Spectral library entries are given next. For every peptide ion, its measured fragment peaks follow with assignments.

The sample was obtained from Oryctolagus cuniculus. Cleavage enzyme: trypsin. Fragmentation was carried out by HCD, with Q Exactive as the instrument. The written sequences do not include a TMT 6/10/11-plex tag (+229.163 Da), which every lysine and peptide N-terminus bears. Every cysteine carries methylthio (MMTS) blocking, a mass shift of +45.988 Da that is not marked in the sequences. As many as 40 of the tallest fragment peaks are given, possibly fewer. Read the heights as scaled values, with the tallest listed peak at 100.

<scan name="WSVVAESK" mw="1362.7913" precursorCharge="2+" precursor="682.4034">
<productMz>100.097 100.104 158.130 173.149 175.156 186.153 188.160 229.166 230.170 286.176 330.270 376.275 388.255 416.249 445.296 463.307 475.286 485.269 500.127 503.281 574.355 584.338 592.350 602.349 663.387 701.418 762.456 772.453 818.477 861.520 901.499 948.556 988.535 1006.544 1017.293 1134.632 1191.662 1205.669 1206.674 1209.678</productMz>
<int>2 2 2 5 7 2 10 4 100 2 2 13 17 20 3 25 4 3 2 28 11 4 12 24 22 21 15 11 2 4 9 20 3 2 2 5 2 7 19 10</int>
<ann>"" "" "" "" "" "" "" "" "intact tag" "int. SVV" "" "y1" "a1" "b1" "y2-H2O" "y2" "a2" "b2-H2O" "" "b2" "a3" "b3-H2O" "y3" "b3" "y4" "b4" "y5" "b5" "" "y6" "b6" "y7" "b7" "" "" "" "" "" "" ""</ann>
</scan>
Confidence: very high